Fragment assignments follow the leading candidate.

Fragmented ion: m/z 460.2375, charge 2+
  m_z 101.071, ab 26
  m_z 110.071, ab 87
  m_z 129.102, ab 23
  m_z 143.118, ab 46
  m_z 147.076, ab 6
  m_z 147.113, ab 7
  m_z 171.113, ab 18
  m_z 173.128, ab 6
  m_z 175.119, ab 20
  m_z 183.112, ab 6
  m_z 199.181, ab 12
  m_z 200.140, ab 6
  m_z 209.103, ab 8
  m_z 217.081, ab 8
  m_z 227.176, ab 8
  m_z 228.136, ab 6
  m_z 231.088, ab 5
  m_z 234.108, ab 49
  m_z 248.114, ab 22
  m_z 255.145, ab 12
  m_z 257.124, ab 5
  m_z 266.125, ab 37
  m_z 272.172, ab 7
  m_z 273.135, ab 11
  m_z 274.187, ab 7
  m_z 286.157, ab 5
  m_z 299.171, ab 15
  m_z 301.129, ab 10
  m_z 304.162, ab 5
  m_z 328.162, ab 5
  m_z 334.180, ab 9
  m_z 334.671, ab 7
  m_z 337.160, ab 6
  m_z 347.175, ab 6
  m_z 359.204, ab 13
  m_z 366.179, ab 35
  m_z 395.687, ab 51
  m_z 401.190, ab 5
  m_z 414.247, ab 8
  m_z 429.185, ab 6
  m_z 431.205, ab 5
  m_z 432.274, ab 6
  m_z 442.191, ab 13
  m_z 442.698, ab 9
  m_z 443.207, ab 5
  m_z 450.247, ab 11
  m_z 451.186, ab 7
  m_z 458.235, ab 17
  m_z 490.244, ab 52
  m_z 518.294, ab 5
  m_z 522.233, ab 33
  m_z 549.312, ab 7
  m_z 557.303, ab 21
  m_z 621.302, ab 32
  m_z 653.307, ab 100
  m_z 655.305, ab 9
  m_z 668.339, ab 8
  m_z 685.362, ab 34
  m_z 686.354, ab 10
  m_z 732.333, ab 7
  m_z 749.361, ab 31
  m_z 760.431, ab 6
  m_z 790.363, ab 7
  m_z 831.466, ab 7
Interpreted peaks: imm(Q) at 101.071, a(2)+ at 143.118, b(2)+ at 171.113, y(1)+ at 175.119, b(3)+ at 299.171, y(2)+ at 304.162, y(6)-H2O++ at 366.179, y(4)-CH4SO+ at 458.235, y(4)+ at 522.233, y(5)-CH4SO+ at 557.303, y(5)+ at 621.302, y(6)-CH4SO+ at 685.362, y(6)-NH3+ at 732.333, y(6)+ at 749.361
Rank 1: AVQVAM[Oxidation]ER
Probability correct: 0.99
Modified residues: oxidation on M6
Molecular formula: C37H66N12O13S
Calculated mass: 918.4593 Da
Precursor error: +1.2 ppm
Share of listed intensity explained: 32%
Backbone bonds with an ion: 5 of 7
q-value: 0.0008
Taxon: Akkermansia muciniphila
Precursor neutral mass: 918.460 Da
Order not shown by the fragments: A1-V2, A5-M6
Apparently also in the isolation window: GAHYMSPR (2+), giving b(3)+ at 266.125, y(2)+ at 272.172, y(3)+ at 359.204, b(4)+ at 429.185, y(4)+ at 490.244, y(5)+ at 653.307, y(6)+ at 790.363

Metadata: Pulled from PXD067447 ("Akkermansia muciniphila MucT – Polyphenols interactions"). The sample was prepared from Akkermansia muciniphila ATCC BAA-835. Recorded for this sample: strain: MucT (ATCC BAA-835); material: cells; medium: basal medium; treatment: vehicle control; time: 21 h. Proteins were subjected to digestion with trypsin. Fragment spectra were generated by HCD and measured on Orbitrap Exploris 480.